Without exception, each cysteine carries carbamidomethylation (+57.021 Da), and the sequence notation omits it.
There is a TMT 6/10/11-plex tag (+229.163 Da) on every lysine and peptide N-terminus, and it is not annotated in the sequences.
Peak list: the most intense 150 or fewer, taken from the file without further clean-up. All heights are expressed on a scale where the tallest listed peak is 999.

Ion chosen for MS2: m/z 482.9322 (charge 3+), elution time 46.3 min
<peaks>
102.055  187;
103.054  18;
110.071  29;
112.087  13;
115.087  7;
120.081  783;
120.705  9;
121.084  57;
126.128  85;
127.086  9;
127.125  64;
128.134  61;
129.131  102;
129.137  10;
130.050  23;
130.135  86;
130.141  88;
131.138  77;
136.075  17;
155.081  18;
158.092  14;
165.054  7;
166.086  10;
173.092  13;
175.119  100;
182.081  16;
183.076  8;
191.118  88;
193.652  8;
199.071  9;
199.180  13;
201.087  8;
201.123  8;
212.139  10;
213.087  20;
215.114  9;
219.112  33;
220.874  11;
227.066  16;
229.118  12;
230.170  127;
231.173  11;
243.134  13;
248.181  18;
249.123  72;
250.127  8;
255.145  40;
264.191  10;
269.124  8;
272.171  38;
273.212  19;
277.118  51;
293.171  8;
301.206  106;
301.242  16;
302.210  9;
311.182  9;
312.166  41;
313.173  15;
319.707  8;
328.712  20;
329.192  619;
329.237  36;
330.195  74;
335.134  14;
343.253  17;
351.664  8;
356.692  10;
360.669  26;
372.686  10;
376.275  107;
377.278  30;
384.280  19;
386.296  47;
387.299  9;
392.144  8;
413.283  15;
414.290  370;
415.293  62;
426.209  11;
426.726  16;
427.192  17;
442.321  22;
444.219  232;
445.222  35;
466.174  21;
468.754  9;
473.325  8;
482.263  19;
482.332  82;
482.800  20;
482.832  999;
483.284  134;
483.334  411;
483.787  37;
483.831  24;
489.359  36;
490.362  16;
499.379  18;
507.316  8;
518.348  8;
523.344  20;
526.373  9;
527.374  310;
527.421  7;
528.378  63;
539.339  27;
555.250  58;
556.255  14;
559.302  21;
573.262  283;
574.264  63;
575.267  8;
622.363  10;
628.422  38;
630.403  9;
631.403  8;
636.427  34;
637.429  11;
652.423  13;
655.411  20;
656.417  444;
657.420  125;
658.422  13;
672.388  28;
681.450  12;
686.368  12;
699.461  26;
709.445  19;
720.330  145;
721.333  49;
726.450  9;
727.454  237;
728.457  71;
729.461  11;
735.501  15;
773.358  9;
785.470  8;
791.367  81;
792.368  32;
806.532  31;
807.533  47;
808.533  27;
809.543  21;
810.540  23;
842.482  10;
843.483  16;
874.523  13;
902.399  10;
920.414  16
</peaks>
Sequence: AILEAFEDGPR
Posterior probability: 0.99
Alternative assignments: none close
Mods: only the fixed ones
Cleavages seen: 10 of 10
Measured neutral mass: 1445.775 Da
Residues the ladder does not order: none
Ions assigned:
102.06,immonium E
112.09,immonium R-17
120.08,immonium F
121.08,immonium F isotope
126.13,reporter
127.09,int GP-28
127.13,reporter
128.13,reporter
129.13,reporter
129.14,reporter
130.14,reporter
130.14,reporter
131.14,reporter
155.08,int GP
158.09,y1-17
173.09,int EA-28
175.12,y1
183.08,int EA-18
191.12,int AF-28
201.09,int EA
219.11,int AF
230.17,tag ion
231.17,tag ion isotope
243.13,int LE
249.12,int FE-28
250.13,int FE-28 isotope
255.15,y2-17
272.17,y2
273.21,a1
277.12,int FE
301.21,b1
302.21,b1 isotope
311.18,y3-18
312.17,y3-17
329.19,y3
330.20,y3 isotope
351.66,y6-18^2
360.67,y6^2
386.30,a2
387.30,a2 isotope
392.14,int FED
414.29,b2
415.29,b2 isotope
426.21,y4-18
427.19,y4-17
444.22,y4
445.22,y4 isotope
499.38,a3
527.37,b3
528.38,b3 isotope
555.25,y5-18
556.26,y5-18 isotope
573.26,y5
574.26,y5 isotope
575.27,y5 2nd isotope
628.42,a4
656.42,b4
657.42,b4 isotope
658.42,b4 2nd isotope
699.46,a5
709.45,b5-18
720.33,y6
721.33,y6 isotope
727.45,b5
728.46,b5 isotope
729.46,b5 2nd isotope
773.36,y7-18
791.37,y7
792.37,y7 isotope
874.52,b6
902.40,y8-18
920.41,y8

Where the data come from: The sample under study is from Oceanidesulfovibrio marinus. The sample: run type: fraction series; strain: CS1; material: cells. Proteins were cut into peptides with trypsin. These are HCD spectra acquired on Q Exactive Plus.